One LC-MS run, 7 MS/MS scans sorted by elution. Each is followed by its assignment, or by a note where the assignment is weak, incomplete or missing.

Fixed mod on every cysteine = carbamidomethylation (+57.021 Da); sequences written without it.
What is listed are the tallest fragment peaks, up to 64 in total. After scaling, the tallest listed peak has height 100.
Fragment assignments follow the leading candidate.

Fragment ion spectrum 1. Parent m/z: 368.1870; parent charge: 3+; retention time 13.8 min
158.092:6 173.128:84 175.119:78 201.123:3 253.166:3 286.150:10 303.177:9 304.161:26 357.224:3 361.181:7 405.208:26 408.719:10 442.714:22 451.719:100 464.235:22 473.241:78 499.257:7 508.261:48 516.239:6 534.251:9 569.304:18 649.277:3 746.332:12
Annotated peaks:
* 158.092 = y1-NH3
* 173.128 = a2
* 175.119 = y1
* 201.123 = b2
* 286.150 = y2-H2O
* 304.161 = y2
* 357.224 = b3
* 405.208 = y3
* 442.714 = y7-H2O^2
* 451.719 = y7^2
* 499.257 = y8-H2O^2
* 508.261 = y8^2
* 516.239 = y4-H2O
* 534.251 = y4
* 569.304 = b5
* 649.277 = y5
* 746.332 = y6
Putative IDs: {"SLRPDETER": 0.99}
Precursor mass error: -2.1 ppm
Backbone bonds with an ion: 8 of 8
Precursor neutral mass: 1101.539 Da

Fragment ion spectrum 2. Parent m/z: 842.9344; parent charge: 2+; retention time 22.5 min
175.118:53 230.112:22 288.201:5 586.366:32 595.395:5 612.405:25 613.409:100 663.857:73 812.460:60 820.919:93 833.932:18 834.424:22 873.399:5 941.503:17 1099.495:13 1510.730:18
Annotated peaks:
* 175.118 = y1
* 230.112 = b2
* 288.201 = y2
* 586.366 = y6
* 663.857 = y13^2
* 812.460 = y8
* 833.932 = prec-H2O^2
* 834.424 = prec-NH3^2
* 873.399 = b8
* 941.503 = y9
* 1099.495 = b10
* 1510.730 = b15
Putative IDs: {"TQEGTARQ[Deamidated]PEVAGALR": 0.90}
Precursor mass error: +0.1 ppm
Backbone bonds with an ion: 7 of 15
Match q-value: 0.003
Precursor neutral mass: 1683.854 Da

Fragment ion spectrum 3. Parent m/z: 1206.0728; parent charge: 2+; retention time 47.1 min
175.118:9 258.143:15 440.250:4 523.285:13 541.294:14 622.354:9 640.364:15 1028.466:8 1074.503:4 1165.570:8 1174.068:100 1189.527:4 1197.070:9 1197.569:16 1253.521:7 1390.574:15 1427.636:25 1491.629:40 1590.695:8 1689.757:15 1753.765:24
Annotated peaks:
* 175.118 = y1
* 258.143 = b3
* 440.250 = b5-H2O
* 541.294 = b6-H2O
* 640.364 = b7-H2O
* 1074.503 = y10-CH4SO
* 1174.068 = prec-CH4SO^2
* 1189.527 = y11-CH4SO
* 1197.070 = prec-H2O^2
* 1197.569 = prec-H2O^2 iso1
* 1253.521 = y11
* 1390.574 = y12
* 1427.636 = y13-CH4SO
* 1491.629 = y13
* 1590.695 = y14
* 1689.757 = y15-CH4SO
* 1753.765 = y15
Putative IDs: {"SLGVTTVYVTHDQ[Deamidated]TEALTM[Oxidation]GDR": 0.75}
Precursor neutral mass: 2410.131 Da

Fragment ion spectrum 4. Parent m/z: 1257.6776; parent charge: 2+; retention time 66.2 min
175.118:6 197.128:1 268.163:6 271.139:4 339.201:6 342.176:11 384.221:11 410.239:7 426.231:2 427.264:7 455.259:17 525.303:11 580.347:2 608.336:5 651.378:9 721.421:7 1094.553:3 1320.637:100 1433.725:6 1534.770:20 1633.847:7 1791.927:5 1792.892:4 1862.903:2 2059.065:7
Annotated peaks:
* 175.118 = y1
* 197.128 = int PV
* 268.163 = int APV
* 271.139 = int AAAG
* 339.201 = int APVA
* 384.221 = b5
* 426.231 = int PVASA
* 427.264 = a6
* 455.259 = b6
* 525.303 = int PVASAV
* 651.378 = b8
* 1094.553 = y10
* 1320.637 = y12
* 1433.725 = y13
* 1534.770 = y14
* 1633.847 = y15
* 1791.927 = y17
* 2059.065 = y20
Putative IDs: {"LAAAGAPVASAVTIPEGFDTVSEAIR selected as M+1": 0.90}
Backbone bonds with an ion: 10 of 25
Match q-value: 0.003
Precursor neutral mass: 2513.341 Da (M+1 peak)

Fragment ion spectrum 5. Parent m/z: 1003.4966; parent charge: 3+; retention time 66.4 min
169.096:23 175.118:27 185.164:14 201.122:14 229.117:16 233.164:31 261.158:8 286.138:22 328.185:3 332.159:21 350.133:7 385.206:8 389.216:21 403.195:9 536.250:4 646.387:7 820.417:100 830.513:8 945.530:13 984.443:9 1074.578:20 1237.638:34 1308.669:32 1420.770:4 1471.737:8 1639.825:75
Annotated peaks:
* 169.096 = int PA
* 175.118 = y1
* 201.122 = int EV-CO
* 229.117 = int EV
* 233.164 = a2
* 261.158 = b2
* 286.138 = int GEV
* 328.185 = int EVV
* 332.159 = int PAY
* 350.133 = int YGE
* 385.206 = int GEVV
* 389.216 = b3
* 403.195 = int PAYA
* 536.250 = b4
* 646.387 = y5
* 820.417 = y14^2
* 830.513 = y7
* 945.530 = y8
* 984.443 = b8
* 1074.578 = y9
* 1237.638 = y10
* 1308.669 = y11
* 1471.737 = y12
* 1639.825 = y14
Putative IDs: {"FIQM[Oxidation]YGEVVEGVPAYAYEDALTELKR selected as M+1": 0.99}
Backbone bonds with an ion: 13 of 25
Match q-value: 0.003
Precursor neutral mass: 3007.468 Da (M+1 peak)

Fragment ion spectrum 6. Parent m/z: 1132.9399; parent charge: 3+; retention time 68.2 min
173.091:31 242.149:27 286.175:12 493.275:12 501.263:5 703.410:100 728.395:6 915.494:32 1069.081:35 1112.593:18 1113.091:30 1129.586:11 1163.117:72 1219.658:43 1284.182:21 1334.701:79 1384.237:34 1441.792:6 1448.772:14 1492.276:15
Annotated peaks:
* 173.091 = b2
* 242.149 = int LQ
* 286.175 = b3
* 493.275 = y5
* 501.263 = b5
* 703.410 = y7
* 728.395 = b8
* 915.494 = y9
* 1069.081 = y21^2
* 1112.593 = y22^2
* 1113.091 = y22^2 iso1
* 1129.586 = y11
* 1163.117 = y23^2
* 1219.658 = y24^2
* 1284.182 = y25^2
* 1334.701 = y26^2
* 1384.237 = y27^2
* 1441.792 = y14
Putative IDs: {"TALQSGAVTEITSPLEGEAVALKDVPDPIFAGAK selected as M+1": 0.90}
Backbone bonds with an ion: 15 of 33
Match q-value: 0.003
Precursor neutral mass: 3395.798 Da (M+1 peak)

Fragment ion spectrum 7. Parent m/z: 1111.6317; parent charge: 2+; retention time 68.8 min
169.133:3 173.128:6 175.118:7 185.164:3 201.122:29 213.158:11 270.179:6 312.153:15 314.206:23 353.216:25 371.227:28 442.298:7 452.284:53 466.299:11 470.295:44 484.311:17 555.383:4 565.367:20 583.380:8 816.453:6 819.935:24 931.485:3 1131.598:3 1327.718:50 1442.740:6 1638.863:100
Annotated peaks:
* 173.128 = a2
* 175.118 = y1
* 185.164 = int VI-CO
* 201.122 = b2
* 213.158 = int VI
* 270.179 = int IVG
* 312.153 = int PVD
* 314.206 = b3
* 442.298 = a5
* 452.284 = b5-H2O
* 470.295 = b5
* 555.383 = a6
* 565.367 = b6-H2O
* 583.380 = b6
* 816.453 = y7
* 819.935 = y15^2
* 931.485 = y8
* 1131.598 = y10
* 1327.718 = y12
* 1442.740 = y13
* 1638.863 = y15
Putative IDs: {"TVIVGIPVDPVSIDITEVQAR selected as M+1": 0.90, "TVIGVIPVDPVSIDITEVQAR selected as M+1": 0.10}
Backbone bonds with an ion: 10 of 20
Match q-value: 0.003
Precursor neutral mass: 2221.249 Da (M+1 peak)

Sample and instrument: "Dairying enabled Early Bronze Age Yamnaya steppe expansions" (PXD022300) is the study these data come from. The protease used was trypsin. Data acquired on Q Exactive HF.